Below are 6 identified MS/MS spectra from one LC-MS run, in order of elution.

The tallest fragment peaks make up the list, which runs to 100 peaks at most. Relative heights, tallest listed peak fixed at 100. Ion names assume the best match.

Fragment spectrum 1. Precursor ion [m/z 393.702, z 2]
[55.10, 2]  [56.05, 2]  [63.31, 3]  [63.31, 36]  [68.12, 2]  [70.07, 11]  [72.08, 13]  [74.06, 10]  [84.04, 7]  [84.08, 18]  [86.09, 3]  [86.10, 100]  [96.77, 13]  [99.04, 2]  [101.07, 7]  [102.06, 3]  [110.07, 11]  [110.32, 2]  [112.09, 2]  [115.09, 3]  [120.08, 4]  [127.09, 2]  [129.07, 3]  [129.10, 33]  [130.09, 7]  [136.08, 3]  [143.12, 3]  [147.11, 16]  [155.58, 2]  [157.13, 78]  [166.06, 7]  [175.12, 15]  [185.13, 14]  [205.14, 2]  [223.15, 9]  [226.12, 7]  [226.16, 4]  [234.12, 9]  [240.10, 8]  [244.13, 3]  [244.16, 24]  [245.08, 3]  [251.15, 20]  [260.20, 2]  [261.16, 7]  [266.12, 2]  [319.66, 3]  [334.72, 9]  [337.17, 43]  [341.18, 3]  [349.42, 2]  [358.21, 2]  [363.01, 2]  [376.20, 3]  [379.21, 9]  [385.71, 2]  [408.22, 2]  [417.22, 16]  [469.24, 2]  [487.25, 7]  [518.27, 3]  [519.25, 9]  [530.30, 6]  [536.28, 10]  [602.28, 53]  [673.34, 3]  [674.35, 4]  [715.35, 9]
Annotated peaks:
m/z 147.11: y(1)
m/z 244.16: y(2)
m/z 358.21: y(3)
m/z 487.25: y(4)
m/z 244.13: y(4)²⁺
m/z 602.28: y(5)
m/z 715.35: y(6)
m/z 185.13: b(2)
m/z 129.10: y(1)-H2O
m/z 130.09: y(1)-NH3
m/z 226.16: y(2)-H2O
m/z 341.18: y(3)-NH3
m/z 469.24: y(4)-H2O
m/z 157.13: a(2)
m/z 245.08: int. DE
m/z 70.07: Imm-P
m/z 84.04: Imm-E-H2O
m/z 84.08: Imm-K-NH3
m/z 86.10: Imm-L/I
m/z 102.06: Imm-E
Sequences that fit: {"ALDENPK": "99%"}
Chemical formula: C33H55N9O13
Monoisotopic mass: 785.3919 Da
Measured neutral mass: 785.389 Da

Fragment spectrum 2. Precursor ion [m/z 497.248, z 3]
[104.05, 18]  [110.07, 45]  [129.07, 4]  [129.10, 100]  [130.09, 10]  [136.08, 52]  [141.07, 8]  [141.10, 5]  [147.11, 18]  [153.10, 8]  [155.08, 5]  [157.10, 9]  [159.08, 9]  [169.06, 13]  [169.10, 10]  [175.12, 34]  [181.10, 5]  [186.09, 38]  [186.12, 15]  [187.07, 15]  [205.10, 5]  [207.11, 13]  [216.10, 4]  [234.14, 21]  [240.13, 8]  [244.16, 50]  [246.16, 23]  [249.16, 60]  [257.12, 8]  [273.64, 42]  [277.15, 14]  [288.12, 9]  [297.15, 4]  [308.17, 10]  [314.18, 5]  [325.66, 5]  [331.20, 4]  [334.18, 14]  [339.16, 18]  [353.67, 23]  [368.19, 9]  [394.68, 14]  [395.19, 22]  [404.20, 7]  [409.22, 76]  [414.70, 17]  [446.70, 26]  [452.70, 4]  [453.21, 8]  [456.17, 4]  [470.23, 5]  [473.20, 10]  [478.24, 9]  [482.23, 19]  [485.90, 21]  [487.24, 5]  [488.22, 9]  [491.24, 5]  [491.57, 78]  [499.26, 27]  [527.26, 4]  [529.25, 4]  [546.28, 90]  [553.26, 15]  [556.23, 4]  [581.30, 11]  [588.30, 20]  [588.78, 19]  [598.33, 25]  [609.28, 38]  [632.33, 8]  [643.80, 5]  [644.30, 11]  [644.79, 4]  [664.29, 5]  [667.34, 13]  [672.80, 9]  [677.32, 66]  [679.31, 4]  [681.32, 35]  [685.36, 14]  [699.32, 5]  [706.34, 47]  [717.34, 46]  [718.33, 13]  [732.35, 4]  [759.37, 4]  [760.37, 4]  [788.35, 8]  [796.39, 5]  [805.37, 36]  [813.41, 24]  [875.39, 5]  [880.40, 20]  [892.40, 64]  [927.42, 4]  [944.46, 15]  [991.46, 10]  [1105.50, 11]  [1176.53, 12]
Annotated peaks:
m/z 175.12: y(1)
m/z 246.16: y(2)
m/z 409.22: y(3)
m/z 546.28: y(4)
m/z 273.64: y(4)²⁺
m/z 677.32: y(5)
m/z 339.16: y(5)²⁺
m/z 805.37: y(6)
m/z 892.40: y(7)
m/z 446.70: y(7)²⁺
m/z 1105.50: y(9)
m/z 553.26: y(9)²⁺
m/z 1176.53: y(10)
m/z 588.78: y(10)²⁺
m/z 681.32: y(12)²⁺
m/z 186.12: b(2)
m/z 314.18: b(3)
m/z 499.26: b(5)
m/z 598.33: b(6)
m/z 685.36: b(7)
m/z 813.41: b(8)
m/z 944.46: b(9)
m/z 529.25: y(4)-NH3
m/z 788.35: y(6)-NH3
m/z 394.68: y(6)-NH3²⁺
m/z 875.39: y(7)-NH3
m/z 487.24: y(8)-H2O²⁺
m/z 643.80: y(11)-H2O²⁺
m/z 644.30: y(11)-NH3²⁺
m/z 672.80: y(12)-NH3²⁺
m/z 169.10: b(2)-NH3
m/z 297.15: b(3)-NH3
m/z 368.19: b(4)-NH3
m/z 482.23: b(5)-NH3
m/z 581.30: b(6)-NH3
m/z 667.34: b(7)-H2O
m/z 334.18: b(7)-H2O²⁺
m/z 796.39: b(8)-NH3
m/z 927.42: b(9)-NH3
m/z 491.24: precursor-H2O³⁺
m/z 491.57: precursor-NH3³⁺
m/z 186.09: int. GQ
m/z 216.10: int. SQ
m/z 257.12: int. GQA
m/z 104.05: Imm-M
m/z 110.07: Imm-H
m/z 136.08: Imm-Y
Sequences that fit: {"KGQANVSQMHYAR": "99%"}
Chemical formula: C62H100N22O19S
Monoisotopic mass: 1488.7256 Da
Measured neutral mass: 1488.722 Da

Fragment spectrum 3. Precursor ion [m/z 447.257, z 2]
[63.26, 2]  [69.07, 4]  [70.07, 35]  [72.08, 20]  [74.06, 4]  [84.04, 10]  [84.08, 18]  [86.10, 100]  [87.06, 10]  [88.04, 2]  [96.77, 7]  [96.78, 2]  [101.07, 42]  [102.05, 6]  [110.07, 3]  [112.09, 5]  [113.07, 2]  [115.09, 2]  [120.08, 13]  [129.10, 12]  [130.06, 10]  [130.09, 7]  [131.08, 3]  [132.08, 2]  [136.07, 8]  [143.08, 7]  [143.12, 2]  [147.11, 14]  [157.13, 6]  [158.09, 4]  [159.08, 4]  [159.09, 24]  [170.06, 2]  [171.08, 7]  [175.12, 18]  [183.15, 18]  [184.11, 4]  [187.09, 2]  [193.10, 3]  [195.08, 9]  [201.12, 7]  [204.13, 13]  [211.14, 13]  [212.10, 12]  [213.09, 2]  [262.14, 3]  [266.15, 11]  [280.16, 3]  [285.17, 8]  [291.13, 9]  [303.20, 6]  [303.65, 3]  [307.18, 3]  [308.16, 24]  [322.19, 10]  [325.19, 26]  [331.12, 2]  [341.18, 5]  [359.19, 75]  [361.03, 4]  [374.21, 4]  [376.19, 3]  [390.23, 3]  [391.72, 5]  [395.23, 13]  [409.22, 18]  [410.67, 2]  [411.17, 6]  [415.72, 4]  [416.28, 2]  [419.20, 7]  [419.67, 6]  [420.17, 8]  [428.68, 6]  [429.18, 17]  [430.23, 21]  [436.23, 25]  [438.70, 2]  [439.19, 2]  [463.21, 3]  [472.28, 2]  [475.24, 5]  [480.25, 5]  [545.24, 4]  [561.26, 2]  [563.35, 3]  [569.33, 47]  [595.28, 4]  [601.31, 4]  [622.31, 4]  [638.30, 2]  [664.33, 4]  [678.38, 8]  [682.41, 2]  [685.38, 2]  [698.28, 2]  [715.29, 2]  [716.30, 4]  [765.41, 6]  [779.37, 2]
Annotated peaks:
m/z 147.11: y(1)
m/z 262.14: y(2)
m/z 359.19: y(3)
m/z 472.28: y(4)
m/z 569.33: y(5)
m/z 285.17: y(5)²⁺
m/z 682.41: y(6)
m/z 390.23: y(7)²⁺
m/z 212.10: b(2)
m/z 325.19: b(3)
m/z 129.10: y(1)-H2O
m/z 130.09: y(1)-NH3
m/z 341.18: y(3)-H2O
m/z 195.08: b(2)-NH3
m/z 307.18: b(3)-H2O
m/z 308.16: b(3)-NH3
m/z 87.06: a(1)
m/z 184.11: a(2)
m/z 183.15: int. PI-CO
m/z 211.14: int. PI
m/z 213.09: int. PD
m/z 70.07: Imm-P
m/z 84.08: Imm-K-NH3
m/z 86.10: Imm-L/I
m/z 88.04: Imm-D
Sequences that fit: {"NPIPIPDK": "99%"}
Chemical formula: C41H68N10O12
Monoisotopic mass: 892.5018 Da
Measured neutral mass: 892.499 Da

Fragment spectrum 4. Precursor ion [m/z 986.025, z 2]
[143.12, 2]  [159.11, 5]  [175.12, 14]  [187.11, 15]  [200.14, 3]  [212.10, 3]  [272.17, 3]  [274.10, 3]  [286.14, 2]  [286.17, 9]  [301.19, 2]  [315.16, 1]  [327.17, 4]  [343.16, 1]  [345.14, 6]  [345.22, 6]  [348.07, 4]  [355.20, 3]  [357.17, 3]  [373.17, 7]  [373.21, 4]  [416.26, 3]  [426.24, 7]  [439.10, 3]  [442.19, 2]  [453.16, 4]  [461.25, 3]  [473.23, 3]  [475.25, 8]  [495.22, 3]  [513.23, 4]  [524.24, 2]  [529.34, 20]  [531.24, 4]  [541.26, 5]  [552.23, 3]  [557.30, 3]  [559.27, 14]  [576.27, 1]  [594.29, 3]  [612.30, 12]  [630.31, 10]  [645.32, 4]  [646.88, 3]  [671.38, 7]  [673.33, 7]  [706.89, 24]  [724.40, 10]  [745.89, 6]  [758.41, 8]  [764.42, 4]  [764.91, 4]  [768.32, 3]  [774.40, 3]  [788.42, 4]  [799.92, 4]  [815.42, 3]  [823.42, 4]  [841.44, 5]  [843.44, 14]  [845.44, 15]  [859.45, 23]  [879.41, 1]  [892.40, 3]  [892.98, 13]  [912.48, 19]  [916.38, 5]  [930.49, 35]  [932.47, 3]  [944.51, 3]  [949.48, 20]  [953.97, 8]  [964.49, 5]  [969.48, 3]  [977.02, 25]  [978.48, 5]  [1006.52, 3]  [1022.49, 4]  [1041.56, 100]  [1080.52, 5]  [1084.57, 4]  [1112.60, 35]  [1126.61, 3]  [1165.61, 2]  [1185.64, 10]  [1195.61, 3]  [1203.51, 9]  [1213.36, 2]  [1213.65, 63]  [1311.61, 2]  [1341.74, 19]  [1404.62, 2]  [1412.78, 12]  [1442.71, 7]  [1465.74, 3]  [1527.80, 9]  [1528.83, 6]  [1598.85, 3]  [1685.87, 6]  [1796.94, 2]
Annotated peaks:
m/z 175.12: y(1)
m/z 345.22: y(3)
m/z 416.26: y(4)
m/z 529.34: y(5)
m/z 788.42: y(8)
m/z 845.44: y(9)
m/z 944.51: y(10)
m/z 1041.56: y(11)
m/z 1112.60: y(12)
m/z 1213.65: y(13)
m/z 1341.74: y(14)
m/z 671.38: y(14)²⁺
m/z 1412.78: y(15)
m/z 706.89: y(15)²⁺
m/z 1527.80: y(16)
m/z 1598.85: y(17)
m/z 799.92: y(17)²⁺
m/z 1685.87: y(18)
m/z 843.44: y(18)²⁺
m/z 892.98: y(19)²⁺
m/z 187.11: b(2)
m/z 286.17: b(3)
m/z 373.21: b(4)
m/z 559.27: b(6)
m/z 630.31: b(7)
m/z 758.41: b(8)
m/z 859.45: b(9)
m/z 930.49: b(10)
m/z 1126.61: b(12)
m/z 1442.71: b(16)
m/z 1796.94: b(20)
m/z 355.20: b(4)-H2O
m/z 426.24: b(5)-H2O
m/z 541.26: b(6)-H2O
m/z 612.30: b(7)-H2O
m/z 841.44: b(9)-H2O
m/z 912.48: b(10)-H2O
m/z 1165.61: b(13)-H2O
m/z 159.11: a(2)
m/z 977.02: precursor-H2O²⁺
m/z 200.14: int. AK
m/z 274.10: int. SAD
m/z 301.19: int. AKT
m/z 315.16: int. DAK
m/z 345.14: int. SADA
m/z 357.17: int. DLAG
m/z 513.23: int. PVGGSD
Sequences that fit: {"SVVSADAKTAPVGGSDLAGLR": "99%"}
Chemical formula: C83H143N25O30
Monoisotopic mass: 1970.0433 Da
Measured neutral mass: 1970.035 Da

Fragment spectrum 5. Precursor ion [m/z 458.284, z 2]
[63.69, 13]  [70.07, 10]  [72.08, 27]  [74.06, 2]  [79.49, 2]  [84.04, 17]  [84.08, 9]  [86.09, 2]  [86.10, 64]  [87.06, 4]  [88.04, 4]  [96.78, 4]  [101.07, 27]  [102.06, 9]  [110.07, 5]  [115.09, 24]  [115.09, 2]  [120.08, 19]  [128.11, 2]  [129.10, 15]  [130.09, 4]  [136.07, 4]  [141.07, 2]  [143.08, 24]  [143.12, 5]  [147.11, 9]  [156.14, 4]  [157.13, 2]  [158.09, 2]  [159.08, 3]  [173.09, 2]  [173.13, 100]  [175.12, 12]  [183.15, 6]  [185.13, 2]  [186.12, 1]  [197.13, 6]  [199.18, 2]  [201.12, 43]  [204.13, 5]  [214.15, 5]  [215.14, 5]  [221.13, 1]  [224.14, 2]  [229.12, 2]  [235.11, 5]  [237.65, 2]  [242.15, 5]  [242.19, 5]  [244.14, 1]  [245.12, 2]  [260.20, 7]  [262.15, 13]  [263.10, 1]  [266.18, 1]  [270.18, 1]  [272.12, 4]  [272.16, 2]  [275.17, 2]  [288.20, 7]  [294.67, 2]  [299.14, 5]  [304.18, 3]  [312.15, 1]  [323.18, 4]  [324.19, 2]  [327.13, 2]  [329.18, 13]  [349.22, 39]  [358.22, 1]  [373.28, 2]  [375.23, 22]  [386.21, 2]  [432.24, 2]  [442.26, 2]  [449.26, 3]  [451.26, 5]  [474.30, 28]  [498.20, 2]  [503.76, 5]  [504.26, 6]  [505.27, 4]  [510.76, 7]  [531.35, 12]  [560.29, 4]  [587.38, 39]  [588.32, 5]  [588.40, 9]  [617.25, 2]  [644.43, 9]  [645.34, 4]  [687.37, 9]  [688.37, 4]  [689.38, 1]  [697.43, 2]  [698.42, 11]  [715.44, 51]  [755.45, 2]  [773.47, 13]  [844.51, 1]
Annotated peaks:
m/z 175.12: y(1)
m/z 262.15: y(2)
m/z 375.23: y(3)
m/z 474.30: y(4)
m/z 237.65: y(4)²⁺
m/z 587.38: y(5)
m/z 715.44: y(6)
m/z 358.22: y(6)²⁺
m/z 201.12: b(2)
m/z 329.18: b(3)
m/z 442.26: b(4)
m/z 158.09: y(1)-NH3
m/z 245.12: y(2)-NH3
m/z 697.43: y(6)-H2O
m/z 698.42: y(6)-NH3
m/z 349.22: y(6)-H2O²⁺
m/z 312.15: b(3)-NH3
m/z 173.13: a(2)
m/z 214.15: int. IQ-CO
m/z 242.15: int. IQ
m/z 72.08: Imm-V
m/z 84.04: Imm-Q-NH3
m/z 86.10: Imm-L/I
m/z 101.07: Imm-Q
Sequences that fit: {"SIQLVLSR": "99%"}
Chemical formula: C40H74N12O12
Monoisotopic mass: 914.5549 Da
Measured neutral mass: 914.553 Da

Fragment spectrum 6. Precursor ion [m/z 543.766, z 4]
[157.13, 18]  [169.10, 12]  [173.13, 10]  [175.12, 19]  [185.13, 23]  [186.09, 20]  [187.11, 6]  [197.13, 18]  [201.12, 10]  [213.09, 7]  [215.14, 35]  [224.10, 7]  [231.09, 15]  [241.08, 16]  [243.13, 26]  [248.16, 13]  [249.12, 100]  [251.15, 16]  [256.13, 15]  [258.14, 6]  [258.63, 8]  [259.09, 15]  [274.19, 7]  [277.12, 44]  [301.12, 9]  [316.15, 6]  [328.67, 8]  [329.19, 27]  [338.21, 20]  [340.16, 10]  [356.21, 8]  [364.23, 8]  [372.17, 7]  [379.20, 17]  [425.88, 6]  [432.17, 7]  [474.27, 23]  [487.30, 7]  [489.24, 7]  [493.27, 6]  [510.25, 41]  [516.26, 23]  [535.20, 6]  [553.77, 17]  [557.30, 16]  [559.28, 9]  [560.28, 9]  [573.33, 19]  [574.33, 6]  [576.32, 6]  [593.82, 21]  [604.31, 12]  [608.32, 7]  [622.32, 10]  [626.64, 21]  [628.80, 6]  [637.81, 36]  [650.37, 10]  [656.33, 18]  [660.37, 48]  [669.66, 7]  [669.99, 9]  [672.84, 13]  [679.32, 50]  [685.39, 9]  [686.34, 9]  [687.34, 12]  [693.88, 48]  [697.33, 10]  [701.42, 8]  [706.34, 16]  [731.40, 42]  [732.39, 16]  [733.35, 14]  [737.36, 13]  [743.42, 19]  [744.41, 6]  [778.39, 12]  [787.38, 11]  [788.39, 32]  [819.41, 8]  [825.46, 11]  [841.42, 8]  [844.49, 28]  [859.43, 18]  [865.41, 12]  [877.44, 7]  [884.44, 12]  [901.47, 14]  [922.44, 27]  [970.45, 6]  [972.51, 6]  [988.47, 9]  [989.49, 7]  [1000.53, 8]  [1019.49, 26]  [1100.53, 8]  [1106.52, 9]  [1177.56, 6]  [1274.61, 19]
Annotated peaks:
m/z 248.16: y(2)
m/z 379.20: y(3)
m/z 516.26: y(4)
m/z 258.63: y(4)²⁺
m/z 679.32: y(5)
m/z 340.16: y(5)²⁺
m/z 778.39: y(6)
m/z 865.41: y(7)
m/z 922.44: y(8)
m/z 1019.49: y(9)
m/z 510.25: y(9)²⁺
m/z 1106.52: y(10)
m/z 553.77: y(10)²⁺
m/z 1177.56: y(11)
m/z 1274.61: y(12)
m/z 637.81: y(12)²⁺
m/z 706.34: y(13)²⁺
m/z 819.41: y(15)²⁺
m/z 277.12: b(2)
m/z 535.20: b(4)
m/z 628.80: y(12)-H2O²⁺
m/z 697.33: y(13)-H2O²⁺
m/z 489.24: b(8)-H2O²⁺
m/z 249.12: a(2)
m/z 256.13: int. PAS
m/z 338.21: int. EIL-H2O
m/z 356.21: int. EIL
m/z 364.23: int. ILH
m/z 372.17: int. EEI
m/z 432.17: int. YHM
m/z 493.27: int. EILH
Sequences that fit: {"FEEEILHPASPGSVYHMTK": "99%"}
Chemical formula: C98H146N24O30S
Monoisotopic mass: 2171.0357 Da
Measured neutral mass: 2171.035 Da

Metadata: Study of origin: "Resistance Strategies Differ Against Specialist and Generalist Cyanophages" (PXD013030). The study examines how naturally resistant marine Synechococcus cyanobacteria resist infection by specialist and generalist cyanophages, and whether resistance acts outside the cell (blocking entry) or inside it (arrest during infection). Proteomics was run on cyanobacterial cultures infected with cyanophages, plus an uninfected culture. Conditions of this sample: organism: Synechococcus; treatment: cyanophage infection. The digesting enzyme was trypsin. Acquired on Q Exactive with HCD.